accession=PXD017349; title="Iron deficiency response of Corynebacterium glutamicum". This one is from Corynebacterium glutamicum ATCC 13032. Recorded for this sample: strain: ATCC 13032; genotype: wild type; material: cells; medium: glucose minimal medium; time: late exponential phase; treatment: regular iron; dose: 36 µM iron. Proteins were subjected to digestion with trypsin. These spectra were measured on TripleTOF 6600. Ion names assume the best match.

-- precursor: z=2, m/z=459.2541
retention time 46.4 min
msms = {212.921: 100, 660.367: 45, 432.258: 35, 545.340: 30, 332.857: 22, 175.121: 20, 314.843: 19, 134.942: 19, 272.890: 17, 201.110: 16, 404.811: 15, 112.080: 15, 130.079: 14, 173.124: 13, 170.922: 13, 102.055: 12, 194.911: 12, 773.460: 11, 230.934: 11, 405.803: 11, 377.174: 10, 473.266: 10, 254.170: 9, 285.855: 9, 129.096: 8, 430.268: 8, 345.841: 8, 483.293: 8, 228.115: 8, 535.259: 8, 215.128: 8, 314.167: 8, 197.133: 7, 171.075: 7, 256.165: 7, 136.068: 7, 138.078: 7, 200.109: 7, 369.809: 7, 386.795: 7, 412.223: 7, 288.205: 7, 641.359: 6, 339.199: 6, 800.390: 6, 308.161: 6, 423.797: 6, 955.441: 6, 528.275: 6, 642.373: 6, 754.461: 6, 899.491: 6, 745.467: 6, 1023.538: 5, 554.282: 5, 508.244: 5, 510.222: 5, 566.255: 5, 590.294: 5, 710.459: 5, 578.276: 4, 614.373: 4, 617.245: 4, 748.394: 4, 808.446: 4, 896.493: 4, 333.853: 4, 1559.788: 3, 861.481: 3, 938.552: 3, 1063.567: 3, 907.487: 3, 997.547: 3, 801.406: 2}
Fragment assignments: y(1) +R = 175.121, y(2) +L = 288.205, y(4) +SG = 432.258, y(5) +I = 545.340, y(6) +D = 660.367, y(7) +L = 773.460, y(6)-H2O = 642.373
Interpretation: GSLDISGLR (near certain)
Modified residues: none | Calculated mass: 916.4978 Da | Mass error: -4.5 ppm | Share of listed intensity explained: 20% | Backbone bonds with an ion: 6 of 8 | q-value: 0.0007 | Measured neutral mass: 916.494 Da